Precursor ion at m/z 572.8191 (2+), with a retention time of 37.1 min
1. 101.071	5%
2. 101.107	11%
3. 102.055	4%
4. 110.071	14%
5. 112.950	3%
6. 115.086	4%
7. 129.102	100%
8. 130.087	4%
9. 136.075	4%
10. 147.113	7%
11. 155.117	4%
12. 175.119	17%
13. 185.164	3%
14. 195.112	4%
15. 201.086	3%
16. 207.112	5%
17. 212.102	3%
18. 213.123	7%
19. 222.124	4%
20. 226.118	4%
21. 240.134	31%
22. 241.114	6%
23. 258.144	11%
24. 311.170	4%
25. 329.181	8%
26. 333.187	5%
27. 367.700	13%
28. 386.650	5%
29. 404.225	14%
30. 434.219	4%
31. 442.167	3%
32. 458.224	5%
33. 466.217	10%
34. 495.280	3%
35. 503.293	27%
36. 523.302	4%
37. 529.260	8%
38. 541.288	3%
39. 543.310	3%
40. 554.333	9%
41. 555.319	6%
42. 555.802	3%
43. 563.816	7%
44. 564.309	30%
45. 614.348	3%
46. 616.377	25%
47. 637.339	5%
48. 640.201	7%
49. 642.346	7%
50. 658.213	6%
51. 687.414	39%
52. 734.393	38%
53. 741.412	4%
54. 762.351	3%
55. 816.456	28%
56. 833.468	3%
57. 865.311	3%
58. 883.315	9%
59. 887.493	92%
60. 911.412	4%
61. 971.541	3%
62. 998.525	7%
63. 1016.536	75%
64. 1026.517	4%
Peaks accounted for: a1 = 101.107; E immonium = 102.055; y1 = 175.119; int(EA) = 201.086; b2-H2O = 240.134; b2 = 258.144; b3-H2O = 311.170; b3 = 329.181; y3 = 333.187; y4 = 404.225; b4 = 458.224; y5 = 503.293; b5 = 529.260; prec-H2O(2+) = 563.816; prec-NH3(2+) = 564.309; a6 = 614.348; y6 = 616.377; b6 = 642.346; y7 = 687.414; b7 = 741.412; y8 = 816.456; y9 = 887.493; y10-H2O = 998.525; y10 = 1016.536
Putative peptide: KEAEAIVAASR, 99%
Modifications: none; Error: -1.0 ppm; Bonds covered: 9 of 10
Probable second peptide in the scan: EM(ox)HEDPQVPNYGKR [z=3] - y4 = 523.302; y5 = 637.339; b5 = 658.213; y6 = 734.393

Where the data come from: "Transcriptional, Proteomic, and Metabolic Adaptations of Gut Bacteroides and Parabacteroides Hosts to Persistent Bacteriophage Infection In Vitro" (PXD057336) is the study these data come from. Proteolysis was carried out with trypsin. Mass spectrometer Orbitrap Exploris 480, fragmentation HCD.